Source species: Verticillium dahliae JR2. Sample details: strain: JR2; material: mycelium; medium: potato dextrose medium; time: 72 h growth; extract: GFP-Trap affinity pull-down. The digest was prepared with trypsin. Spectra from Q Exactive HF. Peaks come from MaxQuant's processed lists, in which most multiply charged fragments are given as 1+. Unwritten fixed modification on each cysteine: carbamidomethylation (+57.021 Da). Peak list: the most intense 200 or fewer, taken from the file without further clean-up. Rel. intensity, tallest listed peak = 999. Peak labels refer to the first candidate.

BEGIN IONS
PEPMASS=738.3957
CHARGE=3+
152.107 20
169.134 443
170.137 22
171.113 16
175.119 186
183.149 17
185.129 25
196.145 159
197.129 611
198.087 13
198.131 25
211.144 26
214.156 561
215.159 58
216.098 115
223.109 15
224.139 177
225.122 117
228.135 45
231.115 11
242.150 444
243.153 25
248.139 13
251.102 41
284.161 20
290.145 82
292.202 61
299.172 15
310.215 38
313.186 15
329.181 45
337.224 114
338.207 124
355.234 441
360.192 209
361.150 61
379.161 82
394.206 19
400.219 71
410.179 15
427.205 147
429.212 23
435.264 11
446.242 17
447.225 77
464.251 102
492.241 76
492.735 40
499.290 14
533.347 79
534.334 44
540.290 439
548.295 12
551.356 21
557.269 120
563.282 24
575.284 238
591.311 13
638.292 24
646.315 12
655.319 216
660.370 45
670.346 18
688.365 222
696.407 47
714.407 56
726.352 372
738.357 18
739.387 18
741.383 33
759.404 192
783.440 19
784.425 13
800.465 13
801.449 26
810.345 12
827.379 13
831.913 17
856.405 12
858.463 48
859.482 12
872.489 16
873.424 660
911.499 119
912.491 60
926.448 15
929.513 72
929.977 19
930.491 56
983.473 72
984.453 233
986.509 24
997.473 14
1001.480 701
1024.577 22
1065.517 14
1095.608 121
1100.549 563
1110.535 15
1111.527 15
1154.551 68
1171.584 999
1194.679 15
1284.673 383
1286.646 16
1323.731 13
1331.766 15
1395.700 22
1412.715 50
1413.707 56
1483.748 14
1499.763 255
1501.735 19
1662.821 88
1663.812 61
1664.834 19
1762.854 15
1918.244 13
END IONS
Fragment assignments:
m/z 1171.584: y10
m/z 1001.480: y8
m/z 873.424: y7
m/z 197.129: PV internal
m/z 1100.549: y9
m/z 214.156: a2
m/z 242.150: b2
m/z 169.134: PV-CO internal
m/z 355.234: b3
m/z 540.290: y4
m/z 1284.673: y11
m/z 726.352: y6
m/z 1499.763: y13
m/z 575.284: PVYSQ internal
m/z 984.453: y8-NH3
m/z 688.365: PVYSQI internal
m/z 655.319: y5
m/z 360.192: PVY internal
m/z 175.119: y1
m/z 224.139: b2-H2O
m/z 427.205: y3
m/z 338.207: b3-NH3
m/z 1095.608: b10-H2O
m/z 911.499: b8-H2O
m/z 225.122: b2-NH3
m/z 216.098: SQ internal
m/z 337.224: b3-H2O
m/z 1662.821: y14
m/z 290.145: y2
m/z 379.161: YSQ internal
m/z 533.347: b5-H2O
m/z 447.225: PVYS internal
m/z 492.241: y8-H2O++
m/z 983.473: y8-H2O
m/z 929.513: b8
m/z 400.219: SQIA internal
m/z 1154.551: y10-NH3
m/z 1663.812: y14 M+1
m/z 361.150: YSQ-H2O internal
m/z 912.491: b8-NH3
m/z 215.159: a2 M+1
m/z 1413.707: y12 M+1
m/z 1412.715: y12
m/z 696.407: b6-H2O
m/z 329.181: SQI internal
m/z 228.135: VQ internal
m/z 534.334: b5-NH3
m/z 251.102: YS internal
m/z 492.735: y8-NH3++
m/z 310.215: LPV internal
m/z 741.383: y13-H2O++
m/z 801.449: b7
m/z 211.144: LP internal
m/z 243.153: b2 M+1
m/z 198.131: PV internal M+1
m/z 185.129: IA internal
m/z 986.509: y17++
m/z 638.292: y5-NH3
m/z 1024.577: b9-H2O
m/z 1395.700: y12-NH3
m/z 170.137: PV-CO internal M+1
m/z 551.356: b5
m/z 929.977: y16++
m/z 783.440: b7-H2O
m/z 831.913: y14++
m/z 183.149: LP-CO internal
m/z 446.242: AVQF internal
m/z 171.113: AV internal
m/z 410.179: y3-NH3
m/z 313.186: QIA internal
m/z 223.109: YS-CO internal
m/z 299.172: AVQ internal
m/z 1194.679: b11-H2O
m/z 784.425: b7-NH3
m/z 1323.731: b12-NH3
m/z 198.087: SQ-H2O internal
m/z 856.405: y7-NH3
m/z 435.264: b4-NH3
Top candidate: QLLPVYSQIAVQFADLHDR (confident, 99%)
Matched intensity: 89%; Bond coverage: 16 of 18; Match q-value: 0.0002; Neutral mass: 2212.165 Da; Residues whose order the peaks leave open: Q1-L2, P4-V5